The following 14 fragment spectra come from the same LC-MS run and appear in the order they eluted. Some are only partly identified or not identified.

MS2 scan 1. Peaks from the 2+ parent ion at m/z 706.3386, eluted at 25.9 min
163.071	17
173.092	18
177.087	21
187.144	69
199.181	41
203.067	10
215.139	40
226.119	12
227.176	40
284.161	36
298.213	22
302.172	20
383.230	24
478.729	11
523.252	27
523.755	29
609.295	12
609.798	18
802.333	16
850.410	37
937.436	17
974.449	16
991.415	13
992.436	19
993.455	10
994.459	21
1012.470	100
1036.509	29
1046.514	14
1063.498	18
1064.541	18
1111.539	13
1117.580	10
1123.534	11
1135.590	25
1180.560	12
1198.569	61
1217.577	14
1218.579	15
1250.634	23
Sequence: LIAYNDQSSAATAS
Chance of being right: 0.75
What each peak is:
177.087 y2
227.176 b2
298.213 b3
1063.498 b10
974.449 b9-H2O
1217.577 b12-H2O
1218.579 b12-NH3
199.181 a2

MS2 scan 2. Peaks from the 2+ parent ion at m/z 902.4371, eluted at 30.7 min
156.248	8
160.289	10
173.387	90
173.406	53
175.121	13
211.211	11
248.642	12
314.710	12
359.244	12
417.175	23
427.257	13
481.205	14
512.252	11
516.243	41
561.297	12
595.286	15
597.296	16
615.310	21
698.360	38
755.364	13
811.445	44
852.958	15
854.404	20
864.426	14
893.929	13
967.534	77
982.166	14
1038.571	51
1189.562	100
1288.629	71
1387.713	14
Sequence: SGSNAVVC[+47.9847]AGVIHSDLAR
Chance of being right: 0.90
Modifications: trioxidation on C8; Explained intensity: 64%; Bond coverage: 10 of 17; Residues whose order the peaks leave open: S1-A5, G10-V11, S14-D15, L16-A17
What each peak is:
175.121 y1
359.244 y3
561.297 y5
698.360 y6
811.445 y7
967.534 y9
1038.571 y10
1189.562 y11
595.286 y11^2
1288.629 y12
1387.713 y13
417.175 b5
516.243 b6
615.310 b7
597.296 b7-H2O
893.929 prec-NH3^2

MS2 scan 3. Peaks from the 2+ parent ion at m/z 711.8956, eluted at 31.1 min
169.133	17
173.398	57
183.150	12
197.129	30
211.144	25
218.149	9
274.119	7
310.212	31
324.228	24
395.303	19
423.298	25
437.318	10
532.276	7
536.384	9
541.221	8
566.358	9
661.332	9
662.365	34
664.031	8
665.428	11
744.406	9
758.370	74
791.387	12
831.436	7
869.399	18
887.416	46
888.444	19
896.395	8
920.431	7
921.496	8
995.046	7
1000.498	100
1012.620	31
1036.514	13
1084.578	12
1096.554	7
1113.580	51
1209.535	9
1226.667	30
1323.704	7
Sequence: VPLIIEPQ[+0.9840]AENAK
Chance of being right: 0.95
Modifications: deamidation on Q8; Explained intensity: 71%; Bond coverage: 8 of 12; Residues whose order the peaks leave open: P7-Q8, A9-N11, A12-K13
What each peak is:
218.149 y2
532.276 y5
758.370 y7
887.416 y8
1000.498 y9
1113.580 y10
1226.667 y11
1323.704 y12
662.365 y12^2
197.129 b2
310.212 b3
423.298 b4
536.384 b5
665.428 b6
869.399 y8-H2O
1096.554 y10-NH3
169.133 a2
395.303 a4
183.150 internal-PL-CO
211.144 internal-PL
324.228 internal-PLI
566.358 internal-PLIIE

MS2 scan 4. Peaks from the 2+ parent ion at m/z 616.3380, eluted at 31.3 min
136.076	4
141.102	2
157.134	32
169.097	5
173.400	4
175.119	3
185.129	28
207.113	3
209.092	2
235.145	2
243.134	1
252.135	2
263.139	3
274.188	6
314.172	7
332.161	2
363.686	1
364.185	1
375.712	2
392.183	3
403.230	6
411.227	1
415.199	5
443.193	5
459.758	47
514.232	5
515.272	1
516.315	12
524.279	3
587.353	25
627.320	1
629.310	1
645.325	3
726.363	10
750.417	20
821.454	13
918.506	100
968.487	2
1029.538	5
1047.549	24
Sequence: AIQ[+0.9840]PAYALEVR
Chance of being right: 0.99
Modifications: deamidation on Q3; Explained intensity: 88%; Bond coverage: 9 of 10; Residues whose order the peaks leave open: A1-I2
What each peak is:
175.119 y1
274.188 y2
403.230 y3
516.315 y4
587.353 y5
750.417 y6
375.712 y6^2
821.454 y7
918.506 y8
459.758 y8^2
1047.549 y9
524.279 y9^2
185.129 b2
314.172 b3
411.227 b4
645.325 b6
1029.538 y9-H2O
515.272 y9-H2O^2
627.320 b6-H2O
157.134 a2
141.102 internal-PA-CO
169.097 internal-PA
243.134 internal-IQ[+0.9840]
332.161 internal-PAY
136.076 imm Y

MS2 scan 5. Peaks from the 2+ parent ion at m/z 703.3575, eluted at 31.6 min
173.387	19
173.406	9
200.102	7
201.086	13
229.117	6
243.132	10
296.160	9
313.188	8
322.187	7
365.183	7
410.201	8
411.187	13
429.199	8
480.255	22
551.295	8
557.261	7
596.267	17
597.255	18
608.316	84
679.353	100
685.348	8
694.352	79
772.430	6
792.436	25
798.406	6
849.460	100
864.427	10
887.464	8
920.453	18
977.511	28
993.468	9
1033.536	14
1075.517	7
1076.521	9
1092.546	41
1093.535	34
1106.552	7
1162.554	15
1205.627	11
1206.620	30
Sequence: Q[+0.9840]ALDQGLAGASAFR
Chance of being right: 0.95
Modifications: deamidation on Q1; Explained intensity: 74%; Bond coverage: 10 of 13; Residues whose order the peaks leave open: Q1-A2, S11-A12, F13-R14
What each peak is:
322.187 y2
480.255 y4
551.295 y5
608.316 y6
679.353 y7
792.436 y8
849.460 y9
977.511 y10
1092.546 y11
1205.627 y12
201.086 b2
429.199 b4
557.261 b5
798.406 b8
1075.517 y11-NH3
296.160 b3-H2O
411.187 b4-H2O
596.267 b6-H2O
597.255 b6-NH3
694.352 prec-H2O^2
200.102 internal-AGA
229.117 internal-LD
313.188 internal-LAGA

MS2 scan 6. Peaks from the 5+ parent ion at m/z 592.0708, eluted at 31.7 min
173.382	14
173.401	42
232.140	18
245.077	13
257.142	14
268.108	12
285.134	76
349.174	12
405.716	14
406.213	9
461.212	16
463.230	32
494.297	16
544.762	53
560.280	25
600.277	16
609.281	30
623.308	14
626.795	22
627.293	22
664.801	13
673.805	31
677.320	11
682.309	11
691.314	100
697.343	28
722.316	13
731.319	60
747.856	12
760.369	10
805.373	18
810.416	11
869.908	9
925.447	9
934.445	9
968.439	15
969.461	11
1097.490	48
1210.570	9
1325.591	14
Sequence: FHPVSFHSPTDELDEEYDIHVNN[+0.9840]GR selected as M+1
Chance of being right: 0.70
What each peak is:
232.140 y2
461.212 y4
560.280 y5
697.343 y6
349.174 y6^2
810.416 y7
405.716 y7^2
925.447 y8
463.230 y8^2
544.762 y9^2
609.281 y10^2
673.805 y11^2
731.319 y12^2
285.134 b2
626.795 b11^2
691.314 b12^2
747.856 b13^2
805.373 b14^2
600.277 y10-H2O^2
664.801 y11-H2O^2
722.316 y12-H2O^2
682.309 b12-H2O^2
257.142 a2
245.077 internal-DE
627.293 b11^2 13C

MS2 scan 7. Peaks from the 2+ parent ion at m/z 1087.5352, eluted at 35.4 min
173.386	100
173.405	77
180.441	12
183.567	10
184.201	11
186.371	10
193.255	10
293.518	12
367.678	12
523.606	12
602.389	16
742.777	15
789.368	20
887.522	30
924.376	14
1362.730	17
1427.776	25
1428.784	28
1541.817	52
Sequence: EEMSGVGGPSGDLAN[+0.9840]AVLATVAK
Chance of being right: 0.55
What each peak is:
602.389 y6
887.522 y9
1427.776 y15
1541.817 y17
1428.784 y15 13C

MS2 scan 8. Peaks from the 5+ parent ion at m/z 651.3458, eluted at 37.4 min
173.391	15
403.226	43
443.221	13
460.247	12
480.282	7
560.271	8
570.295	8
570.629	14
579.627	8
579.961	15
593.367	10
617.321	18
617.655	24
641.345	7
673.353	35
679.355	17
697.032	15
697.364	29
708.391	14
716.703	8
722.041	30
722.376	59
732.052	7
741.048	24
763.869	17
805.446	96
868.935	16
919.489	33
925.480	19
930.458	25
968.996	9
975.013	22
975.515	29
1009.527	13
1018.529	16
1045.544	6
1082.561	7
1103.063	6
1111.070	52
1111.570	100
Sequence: W[+31.9898]VDWHVVHQLGHPILVSAGGINPDIYAVK
Chance of being right: 0.25
Also possible: WVDW[+31.9898]HVVHQLGHPILVSAGGINPDIYAVK 0.10
What each peak is under the best match:
480.282 y4
593.367 y5
708.391 y6
805.446 y7
403.226 y7^2
919.489 y8
460.247 y8^2
763.869 b12^2
868.935 b14^2
579.627 b14^3
925.480 b15^2
617.321 b15^3
975.013 b16^2
1018.529 b17^2
679.355 b17^3
1082.561 b19^2
722.041 b19^3
1111.070 b20^2
741.048 b20^3
1009.527 b17-H2O^2
1045.544 b18-NH3^2
560.271 internal-PDIYA
579.961 b14^3 13C
617.655 b15^3 13C
722.376 b19^3 13C
975.515 b16^2 13C
1111.570 b20^2 13C

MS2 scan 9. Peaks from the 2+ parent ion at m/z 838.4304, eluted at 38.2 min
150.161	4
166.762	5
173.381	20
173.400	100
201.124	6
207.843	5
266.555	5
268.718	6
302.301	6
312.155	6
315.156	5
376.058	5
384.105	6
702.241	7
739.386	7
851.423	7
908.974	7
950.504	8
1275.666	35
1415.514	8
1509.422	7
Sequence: ISEAPEVVIDFTEAR
Chance of being right: 0.90
Modifications: none; Explained intensity: 23%; Bond coverage: 4 of 14; Residues whose order the peaks leave open: I1-S2, E3-A4, P5-V7, I9-R15
What each peak is:
851.423 y7
950.504 y8
1275.666 y11
201.124 b2
312.155 b3-H2O

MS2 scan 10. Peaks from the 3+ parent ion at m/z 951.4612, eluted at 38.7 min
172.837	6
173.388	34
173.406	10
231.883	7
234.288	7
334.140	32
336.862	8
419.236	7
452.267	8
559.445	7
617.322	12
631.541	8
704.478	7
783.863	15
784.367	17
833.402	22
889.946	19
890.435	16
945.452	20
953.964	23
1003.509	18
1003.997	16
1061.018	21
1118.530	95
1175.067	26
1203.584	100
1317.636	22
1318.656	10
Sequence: FADLGIDDVQIVDDDLNHGQ[+0.9840]VTPQAR
Chance of being right: 0.30
Also possible: FADLGIDDVQIVDDDLNHGQVTPQ[+0.9840]AR 0.30; FADLGIDDVQIVDDDLN[+0.9840]HGQVTPQAR 0.25
What each peak is under the best match:
783.863 y14^2
833.402 y15^2
889.946 y16^2
953.964 y17^2
1003.509 y18^2
1061.018 y19^2
1118.530 y20^2
1175.067 y21^2
1203.584 y22^2
1317.636 y24^2
334.140 b3
617.322 b6
1318.656 y12-H2O
945.452 prec-H2O^3
784.367 y14^2 13C

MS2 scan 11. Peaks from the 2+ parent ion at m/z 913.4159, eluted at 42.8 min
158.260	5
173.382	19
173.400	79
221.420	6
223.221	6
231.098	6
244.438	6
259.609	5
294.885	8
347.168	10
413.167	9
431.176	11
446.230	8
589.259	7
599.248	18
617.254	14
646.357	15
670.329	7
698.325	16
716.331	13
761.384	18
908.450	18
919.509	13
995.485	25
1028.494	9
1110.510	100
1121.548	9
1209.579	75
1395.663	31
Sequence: ETAEWVDSFDSLVDGR
Chance of being right: 0.99
Modifications: none; Explained intensity: 68%; Bond coverage: 10 of 15; Residues whose order the peaks leave open: E1-T2, A3-E4, S11-L12, D14-R16
What each peak is:
347.168 y3
446.230 y4
646.357 y6
761.384 y7
908.450 y8
995.485 y9
1110.510 y10
1209.579 y11
1395.663 y12
698.325 y12^2
231.098 b2
431.176 b4
617.254 b5
716.331 b6
413.167 b4-H2O
599.248 b5-H2O

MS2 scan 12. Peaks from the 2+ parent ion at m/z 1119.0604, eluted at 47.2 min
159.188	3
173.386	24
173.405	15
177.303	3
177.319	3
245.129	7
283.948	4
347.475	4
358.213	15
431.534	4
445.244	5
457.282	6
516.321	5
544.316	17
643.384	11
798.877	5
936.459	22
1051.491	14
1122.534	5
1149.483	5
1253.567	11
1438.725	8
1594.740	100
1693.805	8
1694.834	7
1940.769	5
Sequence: VSPFLVPLMMAN[+0.9840]SNAASISMR
Chance of being right: 0.90
Modifications: deamidation on N12; Explained intensity: 72%; Bond coverage: 6 of 20; Residues whose order the peaks leave open: V1-L5, P7-M9, S13-R21
What each peak is:
936.459 y9
1051.491 y10
1122.534 y11
1253.567 y12
1594.740 y15
1693.805 y16
544.316 b5
643.384 b6
516.321 a5
245.129 internal-PF
358.213 internal-PFL
445.244 internal-SPFL
457.282 internal-PFLV

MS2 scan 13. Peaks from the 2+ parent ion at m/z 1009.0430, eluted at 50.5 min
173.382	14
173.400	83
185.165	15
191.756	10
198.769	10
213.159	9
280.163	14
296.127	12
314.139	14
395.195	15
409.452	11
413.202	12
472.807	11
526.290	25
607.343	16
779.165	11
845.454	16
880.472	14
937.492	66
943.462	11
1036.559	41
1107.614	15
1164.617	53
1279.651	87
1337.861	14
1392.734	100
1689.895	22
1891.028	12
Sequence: VIDPTVIDGAVGGVAW[+31.9898]LFR
Chance of being right: 0.80
What each peak is:
880.472 y7
937.492 y8
1036.559 y9
1164.617 y11
1279.651 y12
1392.734 y13
1689.895 y16
845.454 y16^2
213.159 b2
526.290 b5
607.343 b6-H2O
185.165 a2
413.202 internal-DPTV

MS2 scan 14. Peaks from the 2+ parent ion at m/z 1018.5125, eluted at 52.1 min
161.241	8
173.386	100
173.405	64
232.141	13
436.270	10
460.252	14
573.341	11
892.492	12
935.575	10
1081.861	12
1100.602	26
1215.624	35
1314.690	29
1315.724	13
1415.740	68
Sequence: YGGTEITVDGEDLLILN[+0.9840]GR
Chance of being right: 0.90
Modifications: deamidation on N17; Explained intensity: 46%; Bond coverage: 7 of 18; Residues whose order the peaks leave open: Y1-I6, G10-L14, L16-N17, G18-R19
What each peak is:
232.141 y2
460.252 y4
573.341 y5
1100.602 y10
1215.624 y11
1314.690 y12
1415.740 y13

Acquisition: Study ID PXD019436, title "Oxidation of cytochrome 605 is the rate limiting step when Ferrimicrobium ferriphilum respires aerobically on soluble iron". Sample: Ferrimicrobium acidiphilum DSM 19497. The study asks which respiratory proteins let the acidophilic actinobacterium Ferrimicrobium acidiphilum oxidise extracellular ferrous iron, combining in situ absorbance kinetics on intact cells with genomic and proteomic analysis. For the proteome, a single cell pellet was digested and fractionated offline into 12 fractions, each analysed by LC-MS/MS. The sample: run type: fraction series; strain: DSM 19497; material: cells; fraction: basic reverse phase fraction 07. Enzyme used for proteolysis: trypsin. Spectra from Orbitrap Fusion, fragmentation method HCD.